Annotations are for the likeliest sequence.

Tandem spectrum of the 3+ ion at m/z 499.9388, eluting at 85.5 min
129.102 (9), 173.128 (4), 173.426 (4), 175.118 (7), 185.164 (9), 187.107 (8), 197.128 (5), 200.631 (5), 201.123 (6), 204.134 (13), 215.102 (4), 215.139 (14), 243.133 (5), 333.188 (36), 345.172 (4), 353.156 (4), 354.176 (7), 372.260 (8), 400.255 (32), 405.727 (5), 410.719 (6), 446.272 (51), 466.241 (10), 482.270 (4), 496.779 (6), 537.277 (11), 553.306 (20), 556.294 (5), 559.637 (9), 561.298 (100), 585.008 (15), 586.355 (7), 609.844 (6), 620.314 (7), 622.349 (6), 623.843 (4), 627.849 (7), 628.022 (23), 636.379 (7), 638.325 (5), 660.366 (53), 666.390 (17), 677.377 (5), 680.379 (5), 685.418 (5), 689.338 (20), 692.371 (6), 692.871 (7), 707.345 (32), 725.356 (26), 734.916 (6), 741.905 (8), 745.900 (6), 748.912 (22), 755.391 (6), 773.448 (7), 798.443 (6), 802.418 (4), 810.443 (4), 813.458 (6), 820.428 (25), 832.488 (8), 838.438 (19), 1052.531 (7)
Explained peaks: y1 +R 175.118, y3 +GT 333.188, y4 +L 446.272, y5 +D 561.298, y6 +V 660.366, y7 +L 773.448, b4 353.156, b5 +I 466.241, b6 +A 537.277, b7 +T 638.325, b8 +S 725.356, b9 +L 838.438, b11 +VD 1052.531, b7-H2O 620.314, b8-H2O 707.345, b8-H2O^2+ 354.176, b9-H2O 820.428, b9-H2O^2+ 410.719, a9 810.443, SL-CO internal 173.128, VD-CO internal 187.107, SL internal 201.123, VD internal 215.102
Rank 1: TGHGIATSLVDLGTR, 99%
Chemical formula: C63H108N20O22 | Precursor error: -0.1 ppm | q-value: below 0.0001 | Observed mass: 1496.795 Da | Residues the ladder does not order: T1-G4, G13-T14

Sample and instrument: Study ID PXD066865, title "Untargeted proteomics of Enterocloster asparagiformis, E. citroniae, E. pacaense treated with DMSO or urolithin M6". Experimental condition: material: cell lysate; treatment: vehicle (DMSO); time: 4 h. Proteins were proteolysed with trypsin. The measurements were made on Orbitrap Fusion.